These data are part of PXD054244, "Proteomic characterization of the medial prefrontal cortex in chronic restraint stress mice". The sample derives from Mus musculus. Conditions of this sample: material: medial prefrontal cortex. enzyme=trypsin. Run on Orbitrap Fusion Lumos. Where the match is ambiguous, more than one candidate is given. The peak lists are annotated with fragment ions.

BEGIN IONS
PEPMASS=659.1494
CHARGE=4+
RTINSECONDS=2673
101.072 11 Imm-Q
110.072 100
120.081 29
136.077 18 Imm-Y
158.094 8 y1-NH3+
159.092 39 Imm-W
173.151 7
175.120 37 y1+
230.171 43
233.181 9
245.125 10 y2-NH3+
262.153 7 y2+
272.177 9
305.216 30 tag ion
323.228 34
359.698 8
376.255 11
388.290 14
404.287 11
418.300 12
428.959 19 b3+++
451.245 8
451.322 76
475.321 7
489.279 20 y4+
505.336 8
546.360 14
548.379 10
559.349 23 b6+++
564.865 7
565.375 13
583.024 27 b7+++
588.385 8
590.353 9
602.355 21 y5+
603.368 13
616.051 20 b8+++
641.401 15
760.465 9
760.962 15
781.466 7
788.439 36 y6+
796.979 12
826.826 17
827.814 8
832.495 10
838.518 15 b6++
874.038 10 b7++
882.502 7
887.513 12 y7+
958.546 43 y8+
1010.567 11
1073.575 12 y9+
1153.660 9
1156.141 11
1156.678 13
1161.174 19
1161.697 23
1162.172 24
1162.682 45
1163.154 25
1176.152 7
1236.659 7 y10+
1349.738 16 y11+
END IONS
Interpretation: [TMTpro]-K[TMTpro]K[TMTpro]DLYDAVWIQVSR
Certainty: very strong, 99%
Mods: a TMTpro tag on the N-terminus, a TMTpro tag on K1 and a TMTpro tag on K2
Formula: C103[13C]21H200N24[15N]6O31
Mass error: +6.2 ppm
Backbone bonds with an ion: 10 of 13
Taxon: Mus musculus
Neutral mass: 2632.568 Da
Order taken from the database: K1-D3, Q11-V12